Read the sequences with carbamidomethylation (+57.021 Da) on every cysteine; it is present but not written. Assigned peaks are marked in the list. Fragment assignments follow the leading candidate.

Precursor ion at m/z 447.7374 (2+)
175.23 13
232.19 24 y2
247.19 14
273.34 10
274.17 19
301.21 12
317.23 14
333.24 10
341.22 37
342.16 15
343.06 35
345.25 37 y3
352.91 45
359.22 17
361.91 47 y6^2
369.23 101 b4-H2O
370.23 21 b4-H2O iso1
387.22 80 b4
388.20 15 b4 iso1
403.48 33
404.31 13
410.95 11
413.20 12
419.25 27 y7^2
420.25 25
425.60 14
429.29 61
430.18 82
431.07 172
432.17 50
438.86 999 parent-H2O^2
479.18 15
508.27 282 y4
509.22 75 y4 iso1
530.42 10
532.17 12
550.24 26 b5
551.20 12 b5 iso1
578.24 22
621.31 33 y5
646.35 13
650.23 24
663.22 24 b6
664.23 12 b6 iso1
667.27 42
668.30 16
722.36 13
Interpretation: GDTIYIGR
Reliability: very high, 99%
Modified residues: none; Molecular formula: C39H63N11O13; Share of listed intensity explained: 67%; Cleavages seen: 6 of 7; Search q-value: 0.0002; Protein: Pyruvate kinase (CHLRE_06g280950v5, A0A2K3DPM5); Residues: 153-160; Protein's organism: Chlamydomonas reinhardtii; Observed mass: 893.460 Da

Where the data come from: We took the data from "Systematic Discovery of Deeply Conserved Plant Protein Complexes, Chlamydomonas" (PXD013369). The sample under study is from Chlamydomonas reinhardtii. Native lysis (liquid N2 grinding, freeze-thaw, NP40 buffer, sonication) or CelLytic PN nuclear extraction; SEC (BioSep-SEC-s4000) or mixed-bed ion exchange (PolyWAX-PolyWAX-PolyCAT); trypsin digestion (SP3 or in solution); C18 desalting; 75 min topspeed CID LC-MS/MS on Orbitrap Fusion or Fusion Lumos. The digest was prepared with trypsin. Fragmentation was done with CID. Fragment masses are of low resolution, good to about 0.5 m/z.